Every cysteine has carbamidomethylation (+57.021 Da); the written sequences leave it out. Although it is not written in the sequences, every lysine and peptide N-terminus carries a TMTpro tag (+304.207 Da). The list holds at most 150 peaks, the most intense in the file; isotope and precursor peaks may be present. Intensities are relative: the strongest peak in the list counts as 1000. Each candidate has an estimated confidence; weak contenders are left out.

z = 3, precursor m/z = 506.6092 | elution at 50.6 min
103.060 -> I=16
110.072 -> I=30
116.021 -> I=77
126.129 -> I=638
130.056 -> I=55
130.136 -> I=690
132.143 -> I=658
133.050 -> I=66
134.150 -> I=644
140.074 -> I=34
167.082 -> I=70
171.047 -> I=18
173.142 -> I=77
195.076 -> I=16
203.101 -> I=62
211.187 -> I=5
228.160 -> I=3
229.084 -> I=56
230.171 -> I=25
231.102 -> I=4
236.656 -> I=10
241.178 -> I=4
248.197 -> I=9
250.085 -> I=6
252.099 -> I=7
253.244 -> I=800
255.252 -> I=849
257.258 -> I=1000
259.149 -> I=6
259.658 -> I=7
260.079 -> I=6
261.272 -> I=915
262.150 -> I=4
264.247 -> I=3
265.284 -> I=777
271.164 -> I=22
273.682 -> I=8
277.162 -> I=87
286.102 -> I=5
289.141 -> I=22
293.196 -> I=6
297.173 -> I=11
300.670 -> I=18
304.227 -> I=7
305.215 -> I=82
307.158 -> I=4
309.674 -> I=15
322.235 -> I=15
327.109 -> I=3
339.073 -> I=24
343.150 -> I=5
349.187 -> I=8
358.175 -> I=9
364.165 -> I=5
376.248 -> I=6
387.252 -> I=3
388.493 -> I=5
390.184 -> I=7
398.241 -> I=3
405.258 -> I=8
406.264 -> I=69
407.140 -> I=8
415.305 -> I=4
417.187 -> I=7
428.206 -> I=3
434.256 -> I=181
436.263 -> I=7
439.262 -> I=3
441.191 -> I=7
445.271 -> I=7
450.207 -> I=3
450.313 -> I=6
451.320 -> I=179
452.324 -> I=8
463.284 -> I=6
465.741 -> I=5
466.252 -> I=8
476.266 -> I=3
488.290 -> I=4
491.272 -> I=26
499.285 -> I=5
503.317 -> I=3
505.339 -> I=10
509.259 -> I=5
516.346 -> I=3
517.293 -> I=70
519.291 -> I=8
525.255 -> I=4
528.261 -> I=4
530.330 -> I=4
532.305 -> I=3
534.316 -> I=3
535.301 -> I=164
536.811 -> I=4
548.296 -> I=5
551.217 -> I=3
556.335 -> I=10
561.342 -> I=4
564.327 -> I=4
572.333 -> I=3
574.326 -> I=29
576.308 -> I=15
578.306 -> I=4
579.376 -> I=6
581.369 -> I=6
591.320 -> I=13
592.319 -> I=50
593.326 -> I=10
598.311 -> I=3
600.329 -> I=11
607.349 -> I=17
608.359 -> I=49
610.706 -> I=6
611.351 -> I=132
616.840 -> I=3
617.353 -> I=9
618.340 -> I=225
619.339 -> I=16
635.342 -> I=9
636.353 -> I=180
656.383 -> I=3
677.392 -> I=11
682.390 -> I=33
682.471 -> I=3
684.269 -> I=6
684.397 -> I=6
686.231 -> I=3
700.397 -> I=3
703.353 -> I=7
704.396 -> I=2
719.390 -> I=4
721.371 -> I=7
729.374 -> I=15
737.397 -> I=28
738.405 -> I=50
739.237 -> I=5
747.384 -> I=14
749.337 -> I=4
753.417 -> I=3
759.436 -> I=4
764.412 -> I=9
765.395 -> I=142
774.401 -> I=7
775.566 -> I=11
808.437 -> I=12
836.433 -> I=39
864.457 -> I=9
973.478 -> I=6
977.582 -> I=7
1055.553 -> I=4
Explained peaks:
  451.32 y1
  611.35 y2
  682.39 y3
  434.26 b1
  535.30 b2
  636.35 b3
  765.40 b4
  836.43 b5
  864.46 y5-H2O
  517.29 b2-H2O
  618.34 b3-H2O
  747.38 b4-H2O
  406.26 a1
  608.36 a3
  737.40 a4
  808.44 a5
  305.22 intact tag
  126.13 reporter
  130.14 reporter
  132.14 reporter
  134.15 reporter
  452.32 y1 iso1
  619.34 b3-H2O iso1
Rank 1: ETTEAACK
Assignment confidence: 0.99
Chemical formula: C51[13C]14H110N12[15N]4O22S | Cleavages seen: 7 of 7 | Stretches of unproven order: none

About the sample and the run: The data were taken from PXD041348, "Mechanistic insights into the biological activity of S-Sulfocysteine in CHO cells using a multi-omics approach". Sample: Cricetulus griseus. Enzyme: trypsin. MS used: timsTOF Pro.